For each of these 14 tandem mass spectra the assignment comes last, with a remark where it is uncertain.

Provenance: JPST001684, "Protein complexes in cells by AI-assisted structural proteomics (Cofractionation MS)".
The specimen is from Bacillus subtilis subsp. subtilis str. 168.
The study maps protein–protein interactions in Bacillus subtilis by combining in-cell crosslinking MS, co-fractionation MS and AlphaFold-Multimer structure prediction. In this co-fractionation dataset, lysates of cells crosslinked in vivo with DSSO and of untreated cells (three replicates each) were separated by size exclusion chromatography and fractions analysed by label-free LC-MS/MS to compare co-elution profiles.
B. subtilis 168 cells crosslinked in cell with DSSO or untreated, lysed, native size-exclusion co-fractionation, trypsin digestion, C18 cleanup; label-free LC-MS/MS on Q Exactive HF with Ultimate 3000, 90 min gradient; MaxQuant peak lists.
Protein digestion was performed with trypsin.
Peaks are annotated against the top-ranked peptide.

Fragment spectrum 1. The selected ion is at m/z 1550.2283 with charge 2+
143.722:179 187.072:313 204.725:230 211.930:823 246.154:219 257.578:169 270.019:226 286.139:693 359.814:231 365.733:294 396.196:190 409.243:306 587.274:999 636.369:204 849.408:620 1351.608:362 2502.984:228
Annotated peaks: b2 (187.072) | y2 (246.154) | b3 (286.139) | internal IPPT (409.243) | y5 (587.274) | internal PPTINI (636.369) | y7 (849.408)
Possible peptides:
1. EGVIPPTINIQTPDEEC[+71.0371]DLDYVPDEAR (confidence 60%)
2. another sequence or form (confidence 40%)
Measured neutral mass: 3098.442 Da

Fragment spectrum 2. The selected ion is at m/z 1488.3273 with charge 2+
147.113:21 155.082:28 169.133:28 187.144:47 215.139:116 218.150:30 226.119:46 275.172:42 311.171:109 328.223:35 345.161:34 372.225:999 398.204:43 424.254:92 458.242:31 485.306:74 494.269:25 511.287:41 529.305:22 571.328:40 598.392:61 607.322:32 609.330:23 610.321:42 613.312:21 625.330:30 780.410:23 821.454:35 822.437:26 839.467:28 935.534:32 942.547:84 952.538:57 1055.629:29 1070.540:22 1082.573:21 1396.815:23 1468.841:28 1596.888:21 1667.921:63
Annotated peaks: y1 (147.113) | internal PG (155.082) | a2 (187.144) | b2 (215.139) | y2 (218.150) | internal PGA (226.119) | y3 (275.172) | internal NPV (311.171) | b3 (328.223) | internal C[+71.0371]AV (345.161) | y4 (372.225) | internal SNPV (398.204) | internal PVNI (424.254) | internal IC[+71.0371]AV (458.242) | y5 (485.306) | b5-H2O (511.287) | b5 (529.305) | y6 (598.392) | b6-NH3 (609.330) | internal PVNIAD (610.321) | b8-H2O (821.454) | b8-NH3 (822.437) | b8 (839.467) | b9-NH3 (935.534) | y9 (942.547) | b9 (952.538) | y10 (1055.629) | y13 (1396.815) | y15 (1596.888) | y16 (1667.921)
Possible peptides:
1. TLISNPVNIADAVAEADLLIC[+71.0371]AVLIPGAK (confidence 90%)
Source protein: Alanine dehydrogenase (ald, Q08352)
Measured neutral mass: 2974.640 Da

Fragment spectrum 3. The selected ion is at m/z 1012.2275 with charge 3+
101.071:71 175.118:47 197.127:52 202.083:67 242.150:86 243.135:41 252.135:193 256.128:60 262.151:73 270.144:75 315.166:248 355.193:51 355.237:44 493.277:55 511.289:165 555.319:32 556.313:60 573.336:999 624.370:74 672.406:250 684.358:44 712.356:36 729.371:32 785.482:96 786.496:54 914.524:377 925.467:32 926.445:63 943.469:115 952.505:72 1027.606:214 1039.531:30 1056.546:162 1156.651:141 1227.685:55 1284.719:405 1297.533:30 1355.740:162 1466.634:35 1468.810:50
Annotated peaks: immonium Q (101.071) | y1 (175.118) | internal VP (197.127) | internal IQ (242.150) | internal EI (243.135) | internal PAT-H2O (252.135) | b3-H2O (256.128) | y2 (262.151) | internal PAT (270.144) | b4-H2O (355.193) | y5-H2O (555.319) | y5-NH3 (556.313) | y5 (573.336) | internal PATIQL (624.370) | y6 (672.406) | b7-NH3 (712.356) | b7 (729.371) | y7 (785.482) | y8 (914.524) | b9-H2O (925.467) | b9-NH3 (926.445) | b9 (943.469) | y9 (1027.606) | b10-NH3 (1039.531) | b10 (1056.546) | y10 (1156.651) | y11 (1227.685) | y12 (1284.719) | y13 (1355.740) | y14 (1468.810)
Possible peptides:
1. ATTVENLDVIPATIQLAGAEIELVPTISR (confidence 99%)
Calculated monoisotopic mass: 3033.6598 Da
Mass error: +0.3 ppm
Source protein: Sporulation initiation inhibitor protein Soj (soj, P37522)
Measured neutral mass: 3033.661 Da
Residues the ladder does not order: A1-L7, D8-V9, P11-Q15, P25-I27

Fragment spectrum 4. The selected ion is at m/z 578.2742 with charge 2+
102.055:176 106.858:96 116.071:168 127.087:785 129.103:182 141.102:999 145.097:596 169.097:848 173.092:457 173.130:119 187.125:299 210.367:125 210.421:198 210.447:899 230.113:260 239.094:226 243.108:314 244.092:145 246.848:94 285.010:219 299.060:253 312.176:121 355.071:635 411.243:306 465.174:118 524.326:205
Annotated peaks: y2 (312.176) | y3 (411.243) | y4 (524.326)
Possible peptides:
1. [Gln->pyro-Glu]-QMNQM[Oxidation]IVHR (confidence 65%)
2. [Gln->pyro-Glu]-QM[Oxidation]NQMIVHR (confidence 25%)
The peaks do not settle the modification site.
Source protein: Asparagine synthetase [glutamine-hydrolyzing] 1 (asnB, P54420)
Measured neutral mass: 1154.534 Da

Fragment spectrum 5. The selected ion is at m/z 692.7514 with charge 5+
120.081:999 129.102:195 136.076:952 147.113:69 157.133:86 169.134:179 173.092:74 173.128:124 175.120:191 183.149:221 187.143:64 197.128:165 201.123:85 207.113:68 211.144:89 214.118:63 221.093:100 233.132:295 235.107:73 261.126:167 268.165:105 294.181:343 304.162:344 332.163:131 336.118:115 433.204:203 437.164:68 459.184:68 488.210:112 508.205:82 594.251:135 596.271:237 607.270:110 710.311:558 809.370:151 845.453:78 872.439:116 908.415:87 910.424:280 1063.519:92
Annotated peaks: immonium F (120.081) | immonium Y (136.076) | internal TA (173.092) | internal LS-CO (173.128) | y1 (175.120) | internal PL-CO (183.149) | internal LS (201.123) | internal PL (211.144) | internal VN (214.118) | b2 (221.093) | y2 (304.162) | b3 (336.118) | y3 (433.204) | b4 (437.164) | b5 (508.205) | y4 (596.271) | b6 (607.270) | y5 (710.311) | y6 (809.370) | y7 (910.424)
Possible peptides:
1. YGDTAVLSTATASKEPKPLDFFPLTVNYEER (confidence 90%)
Calculated monoisotopic mass: 3458.7246 Da
Mass error: -1.1 ppm
Source protein: Polyribonucleotide nucleotidyltransferase (pnp, P50849)
Measured neutral mass: 3458.721 Da
Residues the ladder does not order: Y1-G2, L7-L24

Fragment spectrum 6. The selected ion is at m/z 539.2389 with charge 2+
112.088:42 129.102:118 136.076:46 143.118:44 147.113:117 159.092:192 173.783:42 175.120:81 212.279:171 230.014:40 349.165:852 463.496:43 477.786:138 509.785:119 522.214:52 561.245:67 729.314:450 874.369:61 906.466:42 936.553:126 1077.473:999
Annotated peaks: immonium R-NH3 (112.088) | immonium W (159.092) | y1 (175.120) | y2 (349.165) | y4 (561.245) | b5 (729.314) | y6-NH3 (874.369) | precursor (1077.473)
Possible peptides:
1. WC[+71.0371]RPDC[+71.0371]R (confidence 90%)
Measured neutral mass: 1076.463 Da

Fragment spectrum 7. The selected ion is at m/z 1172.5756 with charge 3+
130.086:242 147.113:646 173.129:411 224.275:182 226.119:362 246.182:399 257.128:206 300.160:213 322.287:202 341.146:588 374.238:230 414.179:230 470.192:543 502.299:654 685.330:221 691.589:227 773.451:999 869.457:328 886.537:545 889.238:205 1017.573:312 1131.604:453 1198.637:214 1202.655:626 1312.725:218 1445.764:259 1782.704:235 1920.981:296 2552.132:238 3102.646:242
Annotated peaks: y1-NH3 (130.086) | y1 (147.113) | a2 (173.129) | internal PQ (226.119) | y2 (246.182) | internal PDQ (341.146) | y3 (374.238) | internal PQGM (414.179) | y4 (502.299) | y7 (773.451) | y8 (886.537) | y9 (1017.573) | y10 (1131.604) | b12-H2O (1198.637) | y11 (1202.655)
Possible peptides:
1. TVPQGMSALLAFNPDQEAEANEANMLSAIQQVK (confidence 90%)
Calculated monoisotopic mass: 3514.7072 Da
Mass error: -0.6 ppm
Source protein: Protein YloV (yloV, O34751)
Measured neutral mass: 3514.705 Da
Residues the ladder does not order: T1-E22, S27-I29

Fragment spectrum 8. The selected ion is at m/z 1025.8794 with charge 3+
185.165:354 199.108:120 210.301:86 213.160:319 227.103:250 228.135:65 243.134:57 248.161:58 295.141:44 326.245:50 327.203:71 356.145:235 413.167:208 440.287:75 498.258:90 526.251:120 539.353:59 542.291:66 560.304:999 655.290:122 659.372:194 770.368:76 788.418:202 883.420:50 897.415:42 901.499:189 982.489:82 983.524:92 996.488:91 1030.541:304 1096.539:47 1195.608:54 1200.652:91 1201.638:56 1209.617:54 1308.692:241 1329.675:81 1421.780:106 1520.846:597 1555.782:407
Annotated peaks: a2 (185.165) | internal PE-CO (199.108) | b2 (213.160) | internal PE (227.103) | internal LN (228.135) | internal EI (243.134) | y2 (248.161) | b3 (326.245) | internal VLN (327.203) | internal PEE (356.145) | internal PEEG (413.167) | b4 (440.287) | internal PEEGI (526.251) | b5 (539.353) | y5-H2O (542.291) | y5 (560.304) | internal PEEGIE (655.290) | y6 (659.372) | y7 (788.418) | y8 (901.499) | b9 (983.524) | y9 (1030.541) | y11 (1200.652) | b12 (1308.692) | y12 (1329.675) | b13 (1421.780) | b14 (1520.846) | y14 (1555.782)
Possible peptides:
1. LVLNVGYSHPVEIVPEEGIEIEVPSQTK (confidence 99%)
Calculated monoisotopic mass: 3074.6176 Da
Mass error: -0.4 ppm
Source protein: Large ribosomal subunit protein uL6 (rplF, P46898)
Measured neutral mass: 3074.616 Da
Residues the ladder does not order: L1-V2, G6-H9, P10-E12, P15-E16, G18-I19, P24-Q26, T27-K28

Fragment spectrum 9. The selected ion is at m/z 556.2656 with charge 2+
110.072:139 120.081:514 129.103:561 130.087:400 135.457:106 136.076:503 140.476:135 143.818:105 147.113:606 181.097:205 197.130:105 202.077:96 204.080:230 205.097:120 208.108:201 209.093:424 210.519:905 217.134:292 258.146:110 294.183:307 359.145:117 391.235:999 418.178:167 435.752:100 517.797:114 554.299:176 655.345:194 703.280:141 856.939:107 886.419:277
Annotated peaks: immonium F (120.081) | y1-H2O (129.103) | y1-NH3 (130.087) | immonium Y (136.076) | y1 (147.113) | b2-H2O (208.108) | b2-NH3 (209.093) | y2 (294.183) | y3 (391.235) | y4 (554.299) | y5 (655.345) | y7 (886.419)
Possible peptides:
1. QPGC[+71.0371]TYPFK (confidence 90%)
Source protein: Single-stranded-DNA-specific exonuclease RecJ (recJ, O32044)
Measured neutral mass: 1110.517 Da

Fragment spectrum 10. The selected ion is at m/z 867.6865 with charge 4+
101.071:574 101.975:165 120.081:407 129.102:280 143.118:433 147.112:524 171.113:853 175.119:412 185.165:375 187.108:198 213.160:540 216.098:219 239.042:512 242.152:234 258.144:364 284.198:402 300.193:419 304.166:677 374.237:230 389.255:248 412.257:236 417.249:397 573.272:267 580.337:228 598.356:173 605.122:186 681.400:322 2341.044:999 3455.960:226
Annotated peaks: immonium Q (101.071) | immonium F (120.081) | y1-H2O (129.102) | a2 (143.118) | y1 (147.112) | b2 (171.113) | internal VI-CO (185.165) | internal SV (187.108) | internal VI (213.160) | internal QS (216.098) | internal IQ (242.152) | y2-NH3 (258.144) | b3 (284.198) | internal SVI (300.193) | internal VFG (304.166) | y3 (374.237) | b4 (412.257) | internal IVFG (417.249) | b6-H2O (580.337) | b6 (598.356) | y6 (681.400) | y20 (2341.044)
Possible peptides:
1. LGIQSVIVFGIPEEKDDC[+71.0371]GTQAYHDHGIVQK (confidence 90%)
Source protein: Delta-aminolevulinic acid dehydratase (hemB, P30950)
Measured neutral mass: 3466.717 Da

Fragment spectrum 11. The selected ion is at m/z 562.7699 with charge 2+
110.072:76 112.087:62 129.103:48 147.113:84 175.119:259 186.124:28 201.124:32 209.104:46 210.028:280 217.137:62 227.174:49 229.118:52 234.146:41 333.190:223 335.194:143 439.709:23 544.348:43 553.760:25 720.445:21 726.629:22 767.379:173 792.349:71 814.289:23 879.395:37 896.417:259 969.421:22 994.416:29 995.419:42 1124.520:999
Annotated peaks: immonium R-NH3 (112.087) | y1 (175.119) | a2 (201.124) | b2 (229.118) | y3 (333.190) | y7-H2O++ (439.709) | precursor-H2O++ (553.760) | y6 (767.379) | b6 (792.349) | y7-NH3 (879.395) | y7 (896.417) | y8-NH3 (994.416)
Possible peptides:
1. LDEYRDASR (confidence 99%)
Calculated monoisotopic mass: 1123.5258 Da
Mass error: -0.5 ppm
Source protein: DNA mismatch repair protein MutS (mutS, P49849)
Measured neutral mass: 1123.525 Da
Residues the ladder does not order: L1-D2, Y4-D6, A7-S8

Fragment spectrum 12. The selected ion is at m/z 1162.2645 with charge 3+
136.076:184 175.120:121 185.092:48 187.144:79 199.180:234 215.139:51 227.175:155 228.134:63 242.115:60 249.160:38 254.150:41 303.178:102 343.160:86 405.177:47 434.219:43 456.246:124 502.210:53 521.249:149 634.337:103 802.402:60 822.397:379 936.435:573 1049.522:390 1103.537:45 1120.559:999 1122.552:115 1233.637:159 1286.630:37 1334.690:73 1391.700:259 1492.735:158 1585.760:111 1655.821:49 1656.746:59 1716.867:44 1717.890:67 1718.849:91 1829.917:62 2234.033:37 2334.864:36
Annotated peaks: immonium Y (136.076) | y1 (175.120) | internal TI-CO (187.144) | a2 (199.180) | internal TI (215.139) | b2 (227.175) | internal IN (228.134) | y3 (303.178) | internal IND (343.160) | y4 (434.219) | b4 (456.246) | y5 (521.249) | y6 (634.337) | b13++ (802.402) | y8 (822.397) | y9 (936.435) | y10 (1049.522) | y11-NH3 (1103.537) | y11 (1120.559) | y12 (1233.637) | y13 (1334.690) | y14 (1391.700) | y15 (1492.735) | b13-H2O (1585.760) | y16 (1655.821) | b14 (1716.867)
Possible peptides:
1. LINDLENYELRETILYTGTIALNGMLSMGAR (confidence 99%)
Calculated monoisotopic mass: 3483.7742 Da
Mass error: -0.7 ppm
Source protein: Probable NADH-dependent butanol dehydrogenase 1 (yugJ, O05239)
Measured neutral mass: 3483.772 Da
Residues the ladder does not order: N3-D4, L5-T13, G24-M25, G29-A30

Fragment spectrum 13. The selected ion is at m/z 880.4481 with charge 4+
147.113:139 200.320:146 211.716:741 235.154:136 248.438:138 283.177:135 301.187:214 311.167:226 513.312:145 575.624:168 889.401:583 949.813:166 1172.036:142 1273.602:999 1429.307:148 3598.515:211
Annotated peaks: y1 (147.113) | y7 (889.401) | y11 (1273.602)
Possible peptides:
1. AFLEQFQSLQEGDIVVLAGSIPSSLPHDTYEK (confidence 60%)
2. another sequence or form (confidence 40%)
Measured neutral mass: 3517.763 Da

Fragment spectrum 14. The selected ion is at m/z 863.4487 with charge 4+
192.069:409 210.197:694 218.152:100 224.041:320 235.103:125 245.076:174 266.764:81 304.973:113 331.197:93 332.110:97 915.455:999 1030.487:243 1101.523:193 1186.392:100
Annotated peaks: y2 (218.152) | internal ED (245.076) | internal SED (332.110) | y9 (915.455) | y10 (1030.487) | y11 (1101.523)
Possible peptides:
1. QLHLLTSKPILYVANVSEDEVADPSGNENVAK (confidence 60%)
2. another sequence or form (confidence 40%)
Measured neutral mass: 3449.766 Da